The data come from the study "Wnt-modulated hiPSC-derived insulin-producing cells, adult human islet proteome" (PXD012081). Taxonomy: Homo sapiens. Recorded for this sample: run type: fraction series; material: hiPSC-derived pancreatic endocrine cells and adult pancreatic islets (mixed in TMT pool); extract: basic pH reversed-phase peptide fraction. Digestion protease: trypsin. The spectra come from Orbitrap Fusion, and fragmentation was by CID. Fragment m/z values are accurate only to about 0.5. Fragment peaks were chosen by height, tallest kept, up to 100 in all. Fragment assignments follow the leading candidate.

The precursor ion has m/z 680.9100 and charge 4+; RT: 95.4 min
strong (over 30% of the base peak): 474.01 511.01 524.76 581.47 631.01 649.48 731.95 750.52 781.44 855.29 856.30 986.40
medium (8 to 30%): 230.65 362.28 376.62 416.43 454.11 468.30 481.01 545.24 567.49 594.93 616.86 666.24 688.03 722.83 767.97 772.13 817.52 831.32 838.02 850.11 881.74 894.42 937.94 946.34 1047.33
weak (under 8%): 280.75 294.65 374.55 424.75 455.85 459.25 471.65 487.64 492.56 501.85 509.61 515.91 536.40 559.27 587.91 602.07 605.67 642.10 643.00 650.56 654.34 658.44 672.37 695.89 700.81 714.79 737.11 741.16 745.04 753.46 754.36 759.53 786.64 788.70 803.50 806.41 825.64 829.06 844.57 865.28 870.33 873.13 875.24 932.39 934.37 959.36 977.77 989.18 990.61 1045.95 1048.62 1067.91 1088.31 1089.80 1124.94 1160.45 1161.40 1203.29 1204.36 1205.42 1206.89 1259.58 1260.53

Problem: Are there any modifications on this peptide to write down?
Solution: Yes (a TMT 6/10/11-plex tag on the N-terminus, a TMT 6/10/11-plex tag on K1, carbamidomethylation on C9, a TMT 6/10/11-plex tag on K13 and a TMT 6/10/11-plex tag on K15).

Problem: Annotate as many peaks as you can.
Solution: 781.44 [y9 2+]; 894.42 [y11 2+]; 937.94 [y12 2+]; 986.40 [y13 2+]; 750.52 [b2]; 524.76 [b5 2+]; 881.74 [b11 2+]; 946.34 [b12 2+]; 772.13 [y9-H2O 2+]

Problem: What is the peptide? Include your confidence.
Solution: [TMT6plex]-K[TMT6plex]YPSIIVNC[Carbamidomethyl]VEEK[TMT6plex]PK[TMT6plex] [high]

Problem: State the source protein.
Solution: 5'-3' exoribonuclease 2 (XRN2, Q9H0D6), residues 13 to 27.

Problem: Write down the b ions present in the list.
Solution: b2, b5, b11 and b12.